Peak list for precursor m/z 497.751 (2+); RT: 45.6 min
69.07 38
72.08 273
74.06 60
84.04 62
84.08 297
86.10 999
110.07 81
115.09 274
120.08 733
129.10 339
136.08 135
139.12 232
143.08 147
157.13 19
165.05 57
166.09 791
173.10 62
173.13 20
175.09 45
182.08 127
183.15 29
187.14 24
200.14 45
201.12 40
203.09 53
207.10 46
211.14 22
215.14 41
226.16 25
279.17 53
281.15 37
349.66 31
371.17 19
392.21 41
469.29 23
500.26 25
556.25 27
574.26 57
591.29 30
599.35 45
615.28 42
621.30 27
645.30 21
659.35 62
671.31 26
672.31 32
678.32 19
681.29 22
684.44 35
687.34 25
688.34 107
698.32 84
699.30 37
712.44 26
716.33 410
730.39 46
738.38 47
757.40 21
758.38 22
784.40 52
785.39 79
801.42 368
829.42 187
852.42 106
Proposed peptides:
  AANSRDTIF (99%)
PTMs: none | Formula: C42H67N13O15 | Theoretical neutral mass: 993.4880 Da | Intensity explained: 62% | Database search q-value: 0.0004 | Source protein: Protein kinase C delta type (PRKCD, Q05655) | Location: 212-220 | Neutral mass: 993.487 Da
Peak annotations:
69.07 38 n/a
72.08 273 n/a
74.06 60 Imm-T
84.04 62 n/a
84.08 297 n/a
86.10 999 Imm-L/I
110.07 81 n/a
115.09 274 a(2)
120.08 733 Imm-F
129.10 339 n/a
136.08 135 n/a
139.12 232 n/a
143.08 147 b(2)
157.13 19 n/a
165.05 57 n/a
166.09 791 y(1)
173.10 62 n/a
173.13 20 n/a
175.09 45 n/a
182.08 127 n/a
183.15 29 n/a
187.14 24 internal-TI-28
200.14 45 n/a
201.12 40 n/a
203.09 53 n/a
207.10 46 n/a
211.14 22 n/a
215.14 41 internal-TI
226.16 25 n/a
279.17 53 y(2)
281.15 37 n/a
349.66 31 b(7)-18^2+
371.17 19 n/a
392.21 41 n/a
469.29 23 n/a
500.26 25 b(5)
556.25 27 n/a
574.26 57 n/a
591.29 30 n/a
599.35 45 n/a
615.28 42 b(6)
621.30 27 n/a
645.30 21 n/a
659.35 62 n/a
671.31 26 n/a
672.31 32 n/a
678.32 19 n/a
681.29 22 n/a
684.44 35 n/a
687.34 25 n/a
688.34 107 a(7)
698.32 84 b(7)-18
699.30 37 b(7)-17
712.44 26 n/a
716.33 410 b(7)
730.39 46 n/a
738.38 47 y(6)
757.40 21 n/a
758.38 22 n/a
784.40 52 n/a
785.39 79 n/a
801.42 368 a(8)
829.42 187 b(8)
852.42 106 y(7)

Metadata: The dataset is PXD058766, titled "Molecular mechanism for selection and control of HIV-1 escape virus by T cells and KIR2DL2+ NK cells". Species in the dataset: Homo sapiens and Human immunodeficiency virus 1. Take into account that no protease digestion was applied to these peptides. The measurements were made on Q Exactive HF.